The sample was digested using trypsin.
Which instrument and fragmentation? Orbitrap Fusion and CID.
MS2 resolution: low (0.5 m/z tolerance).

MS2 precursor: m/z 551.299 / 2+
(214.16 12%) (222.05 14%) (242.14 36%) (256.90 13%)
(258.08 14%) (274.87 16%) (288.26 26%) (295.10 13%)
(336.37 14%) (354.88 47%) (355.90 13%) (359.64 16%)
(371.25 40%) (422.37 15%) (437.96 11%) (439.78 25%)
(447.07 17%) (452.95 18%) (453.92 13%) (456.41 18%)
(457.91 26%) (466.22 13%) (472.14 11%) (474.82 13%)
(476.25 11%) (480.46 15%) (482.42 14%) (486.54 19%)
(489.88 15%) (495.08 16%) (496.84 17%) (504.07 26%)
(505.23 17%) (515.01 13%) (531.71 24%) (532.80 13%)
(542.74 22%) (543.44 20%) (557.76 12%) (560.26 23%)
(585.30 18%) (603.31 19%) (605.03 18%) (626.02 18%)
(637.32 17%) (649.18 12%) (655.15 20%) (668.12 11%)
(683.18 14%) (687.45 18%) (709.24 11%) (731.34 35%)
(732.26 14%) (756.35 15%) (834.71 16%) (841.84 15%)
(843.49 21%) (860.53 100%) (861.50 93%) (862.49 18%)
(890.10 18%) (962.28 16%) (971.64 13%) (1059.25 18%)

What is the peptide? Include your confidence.
LQEQVTDLR, fairly high

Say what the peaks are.
288.26: y2, 504.07: y4, 603.31: y5, 731.34: y6, 860.53: y7, 242.14: b2, 371.25: b3, 214.16: a2, 732.26: y6 iso1

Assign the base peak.
The ion observed at m/z 860.53 is y7. It represents the last 7 residues (EQVTDLR), charge 1+.

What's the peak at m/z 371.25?
m/z 371.25 is identified as b3, representing the first 3 residues (LQE), charge 1+.

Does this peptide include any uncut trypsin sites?
None.